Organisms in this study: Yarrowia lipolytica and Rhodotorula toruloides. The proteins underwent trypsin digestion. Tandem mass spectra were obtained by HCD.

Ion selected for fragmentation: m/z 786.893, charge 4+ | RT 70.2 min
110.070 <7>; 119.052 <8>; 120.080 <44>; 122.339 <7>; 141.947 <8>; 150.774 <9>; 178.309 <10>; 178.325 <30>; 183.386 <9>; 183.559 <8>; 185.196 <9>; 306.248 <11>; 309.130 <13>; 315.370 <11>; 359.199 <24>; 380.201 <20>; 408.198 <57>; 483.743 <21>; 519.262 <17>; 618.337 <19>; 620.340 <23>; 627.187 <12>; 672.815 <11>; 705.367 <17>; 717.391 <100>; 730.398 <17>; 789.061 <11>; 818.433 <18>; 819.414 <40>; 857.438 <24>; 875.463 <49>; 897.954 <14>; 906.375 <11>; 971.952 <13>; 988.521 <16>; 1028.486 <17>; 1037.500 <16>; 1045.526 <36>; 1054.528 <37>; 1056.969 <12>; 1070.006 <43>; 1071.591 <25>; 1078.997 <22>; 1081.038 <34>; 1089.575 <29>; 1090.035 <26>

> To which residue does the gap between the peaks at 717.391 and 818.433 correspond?
Observed 101.042, residue mass 101.048, matched to threonine (T).

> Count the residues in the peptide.
Length: 29 residues.

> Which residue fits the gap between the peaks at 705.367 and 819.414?
Gap of 114.047 observed, consistent with residue mass 114.043 for asparagine (N).

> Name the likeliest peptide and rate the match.
GGHGVPISNFANAQYYHEITIGTPPQTFK
Assignment confidence: 0.99

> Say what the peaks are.
717.391 → y6
408.198 → b5
875.463 → y8
120.080 → imm(F)
1070.006 → b20-H2O 2+
819.414 → b9
1054.528 → y18 2+
1045.526 → y18-H2O 2+
1081.038 → y19-H2O 2+
1090.035 → y19 2+
1071.591 → y10-H2O
359.199 → y6 2+
857.438 → y8-H2O
620.340 → y5
1078.997 → b20 2+
483.743 → b10 2+
380.201 → a5
618.337 → b7
818.433 → y7
705.367 → b8
1028.486 → b19 2+
519.262 → b11 2+
1037.500 → b11
897.954 → y15 2+
971.952 → b18 2+
309.130 → b4
110.070 → imm(H)

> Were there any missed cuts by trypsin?
No, none.